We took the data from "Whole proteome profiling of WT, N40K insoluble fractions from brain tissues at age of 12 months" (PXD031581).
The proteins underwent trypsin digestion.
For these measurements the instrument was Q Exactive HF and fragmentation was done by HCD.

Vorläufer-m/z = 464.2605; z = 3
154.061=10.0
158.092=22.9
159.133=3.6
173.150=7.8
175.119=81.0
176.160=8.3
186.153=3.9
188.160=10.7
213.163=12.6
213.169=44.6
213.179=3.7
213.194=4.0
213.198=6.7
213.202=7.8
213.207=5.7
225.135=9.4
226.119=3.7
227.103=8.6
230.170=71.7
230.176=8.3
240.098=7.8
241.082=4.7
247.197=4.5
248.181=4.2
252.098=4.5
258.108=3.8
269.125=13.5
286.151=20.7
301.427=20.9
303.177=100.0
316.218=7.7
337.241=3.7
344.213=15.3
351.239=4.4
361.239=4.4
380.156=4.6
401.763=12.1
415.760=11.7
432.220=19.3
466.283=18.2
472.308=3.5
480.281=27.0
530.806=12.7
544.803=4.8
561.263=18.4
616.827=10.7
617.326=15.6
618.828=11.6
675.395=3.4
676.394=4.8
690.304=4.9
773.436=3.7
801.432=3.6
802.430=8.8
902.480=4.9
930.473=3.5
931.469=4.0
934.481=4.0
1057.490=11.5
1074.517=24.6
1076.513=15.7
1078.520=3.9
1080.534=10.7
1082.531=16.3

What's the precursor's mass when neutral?
1389.760 Da, which is the difference m/z − 1.00728 multiplied by 3.

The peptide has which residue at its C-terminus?
It is arginine (R).

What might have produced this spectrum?
[TMT6plex]-NK[TMT6plex]EEEQR
Confidence: 99%
Next best: none found

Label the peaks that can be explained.
158.092 y1-NH3+, 175.119 y1+, 230.170 tag ion, 286.151 y2-NH3+, 303.177 y2+, 316.218 a1+, 344.213 b1+, 351.239 b2++, 415.760 b3++, 432.220 y3+, 480.281 b4++, 544.803 b5++, 561.263 y4+, 690.304 y5+

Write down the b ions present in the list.
b1, b2, b3, b4 and b5.

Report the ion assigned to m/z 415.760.
m/z 415.760 is due to b3++, that is, the first 3 residues (NKE), charge 2+.

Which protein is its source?
Optic atrophy 3 protein homolog (Opa3, Q505D7), residues 110 to 116.

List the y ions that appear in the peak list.
y1, y2, y3, y4 and y5.